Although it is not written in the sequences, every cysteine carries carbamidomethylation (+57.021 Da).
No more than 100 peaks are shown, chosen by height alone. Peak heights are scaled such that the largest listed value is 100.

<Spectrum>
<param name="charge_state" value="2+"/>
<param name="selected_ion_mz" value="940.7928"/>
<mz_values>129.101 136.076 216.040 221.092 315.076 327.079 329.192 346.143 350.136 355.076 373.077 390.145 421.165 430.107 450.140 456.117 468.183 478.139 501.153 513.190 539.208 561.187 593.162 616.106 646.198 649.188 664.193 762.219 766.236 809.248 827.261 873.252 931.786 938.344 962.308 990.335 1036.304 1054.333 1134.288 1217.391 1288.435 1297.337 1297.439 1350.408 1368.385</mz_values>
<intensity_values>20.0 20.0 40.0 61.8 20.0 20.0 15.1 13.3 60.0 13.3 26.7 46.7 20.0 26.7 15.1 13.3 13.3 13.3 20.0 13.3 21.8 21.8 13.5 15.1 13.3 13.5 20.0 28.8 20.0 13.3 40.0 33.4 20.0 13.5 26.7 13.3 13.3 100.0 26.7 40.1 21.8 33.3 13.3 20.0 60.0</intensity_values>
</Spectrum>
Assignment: YGEY[+79.9663]AYYEY[+79.9663]EY[+79.9663]K - 90% / YGEYAY[+79.9663]YEY[+79.9663]EY[+79.9663]K - 5%
Formula: C80H100N13O34P3 | Mass error: +0.1 ppm | Bonds covered: 8 of 11 | Neutral mass: 1879.571 Da
Identified fragments for the leading candidate: y2 at 390.145 | y4 at 762.219 | y6 at 1054.333 | y7 at 1217.391 | y8 at 1288.435 | y9^2 at 766.236 | b2 at 221.092 | b3 at 350.136 | b4 at 593.162 | b5 at 664.193 | b6 at 827.261 | b7 at 990.335 | y1-H2O at 129.101 | y5-H2O at 873.252 | y6-H2O at 1036.304 | b5-H2O at 646.198 | b6-H2O at 809.248 | parent-H2O^2 at 931.786 | internal Y[+79.9663]A at 315.076 | internal GEY[+79.9663] at 430.107 | internal Y[+79.9663]AY at 478.139 | imm Y at 136.076

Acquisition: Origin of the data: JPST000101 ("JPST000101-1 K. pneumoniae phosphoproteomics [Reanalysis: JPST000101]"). Sample origin: Klebsiella pneumoniae. Conditions of this sample: extract: phosphopeptide enrichment. Proteins were proteolysed with trypsin. Spectra from TripleTOF 5600.